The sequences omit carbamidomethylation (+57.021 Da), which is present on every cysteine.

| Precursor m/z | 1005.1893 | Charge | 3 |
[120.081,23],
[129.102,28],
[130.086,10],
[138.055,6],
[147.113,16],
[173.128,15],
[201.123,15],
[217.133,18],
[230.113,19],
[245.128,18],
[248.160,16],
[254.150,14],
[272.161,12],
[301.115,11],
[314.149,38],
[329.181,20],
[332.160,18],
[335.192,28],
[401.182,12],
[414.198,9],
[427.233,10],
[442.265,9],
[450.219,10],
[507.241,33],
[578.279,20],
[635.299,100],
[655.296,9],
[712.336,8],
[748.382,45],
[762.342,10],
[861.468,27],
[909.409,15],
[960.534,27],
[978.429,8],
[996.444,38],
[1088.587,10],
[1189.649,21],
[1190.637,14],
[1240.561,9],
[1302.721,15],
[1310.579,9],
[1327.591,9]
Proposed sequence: KAETNM(ox)AFSPFSIASLLTQVLLGAGDSTK
Confidence: 99%
Formula: C133H217N33O44S | Mass error: -0.6 ppm | Matched intensity: 94% | From protein: Plasma protease C1 inhibitor (Serping1, Q6P734) | Taxon: Rattus norvegicus
Ions assigned: 120.081 = F immonium | 129.102 = y1-H2O | 130.086 = y1-NH3 | 147.113 = y1 | 173.128 = int(SI-CO) | 201.123 = int(SI) | 217.133 = int(PF-CO) | 230.113 = int(TQ) | 245.128 = int(PF) | 248.160 = y2 | 254.150 = int(SIA-H2O) | 272.161 = int(SIA) | 301.115 = int(GAGD) | 314.149 = int(FSP-H2O) | 329.181 = b3 | 332.160 = int(FSP) | 335.192 = y3 | 442.265 = int(LTQV) | 450.219 = y4 | 507.241 = y5 | 578.279 = y6 | 635.299 = y7 | 655.296 = b12-H2O++ | 712.336 = b13-NH3++ | 748.382 = y8 | 762.342 = b7 | 861.468 = y9 | 909.409 = b8 | 960.534 = y10 | 978.429 = b9-H2O | 996.444 = b9 | 1088.587 = y11 | 1189.649 = y12 | 1240.561 = b11 | 1302.721 = y13 | 1310.579 = b12-NH3 | 1327.591 = b12

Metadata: The sample was taken from Rattus norvegicus. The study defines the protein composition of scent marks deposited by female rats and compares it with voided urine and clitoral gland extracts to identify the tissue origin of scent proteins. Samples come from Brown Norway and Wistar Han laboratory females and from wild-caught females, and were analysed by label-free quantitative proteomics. Experimental condition: method: nanoLC-MS/MS, data-dependent acquisition, label-free. The peptides come from proteins digested with trypsin.